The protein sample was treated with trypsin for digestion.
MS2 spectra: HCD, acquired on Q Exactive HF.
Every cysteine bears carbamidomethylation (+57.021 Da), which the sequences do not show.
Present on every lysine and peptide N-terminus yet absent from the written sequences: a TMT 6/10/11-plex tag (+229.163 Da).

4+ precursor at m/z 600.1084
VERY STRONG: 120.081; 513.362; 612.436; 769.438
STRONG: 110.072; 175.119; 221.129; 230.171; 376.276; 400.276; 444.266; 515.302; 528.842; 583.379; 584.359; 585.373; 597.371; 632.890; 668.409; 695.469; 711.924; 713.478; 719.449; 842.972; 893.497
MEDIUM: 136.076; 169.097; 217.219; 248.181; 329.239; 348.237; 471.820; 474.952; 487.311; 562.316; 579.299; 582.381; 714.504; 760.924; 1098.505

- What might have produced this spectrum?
  VALVTFN(+0.98)SAAHNKPSLIR (99%)

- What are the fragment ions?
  {"y1": 175.119, "y5": 585.373, "y6^2": 471.820, "y7^2": 528.842, "y8^2": 597.371, "y9^2": 632.890, "y10^2": 668.409, "y11^2": 711.924, "y11^3": 474.952, "y12^2": 769.438, "y13^2": 842.972, "y13^3": 562.316, "y14^2": 893.497, "b1": 329.239, "b2": 400.276, "b3": 513.362, "b4": 612.436, "b5": 713.478, "y12-17^2": 760.924, "b5-18": 695.469, "immonium H": 110.072, "immonium F": 120.081, "tag ion": 230.171}

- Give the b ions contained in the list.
  b1, b2, b3, b4 and b5.

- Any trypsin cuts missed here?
  None.